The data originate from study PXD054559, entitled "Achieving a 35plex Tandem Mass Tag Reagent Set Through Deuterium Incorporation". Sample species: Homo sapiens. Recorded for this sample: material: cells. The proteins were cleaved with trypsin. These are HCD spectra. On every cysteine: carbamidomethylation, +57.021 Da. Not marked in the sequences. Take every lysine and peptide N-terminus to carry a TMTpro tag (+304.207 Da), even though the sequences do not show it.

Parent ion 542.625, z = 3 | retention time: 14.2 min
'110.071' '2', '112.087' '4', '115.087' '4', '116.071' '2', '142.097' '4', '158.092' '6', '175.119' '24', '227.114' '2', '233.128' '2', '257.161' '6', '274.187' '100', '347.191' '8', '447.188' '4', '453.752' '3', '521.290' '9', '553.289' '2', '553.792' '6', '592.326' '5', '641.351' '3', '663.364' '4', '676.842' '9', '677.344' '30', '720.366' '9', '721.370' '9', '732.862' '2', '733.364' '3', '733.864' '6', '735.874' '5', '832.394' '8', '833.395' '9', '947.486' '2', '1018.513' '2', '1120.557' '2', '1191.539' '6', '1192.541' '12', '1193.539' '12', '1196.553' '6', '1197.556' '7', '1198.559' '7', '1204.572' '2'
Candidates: {"TDAASRPYADVR": "very strong"}
Modified residues: only the fixed ones; Intensity explained: 53%; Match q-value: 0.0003
Marked peaks: 175.119 -> y1+; 274.187 -> y2+; 720.366 -> y6+; 553.289 -> y10++; 521.290 -> b2+; 592.326 -> b3+; 663.364 -> b4+; 453.752 -> b6++; 676.842 -> b10++; 158.092 -> y1-NH3+; 257.161 -> y2-NH3+; 447.188 -> internal PYAD; 112.087 -> imm. R-NH3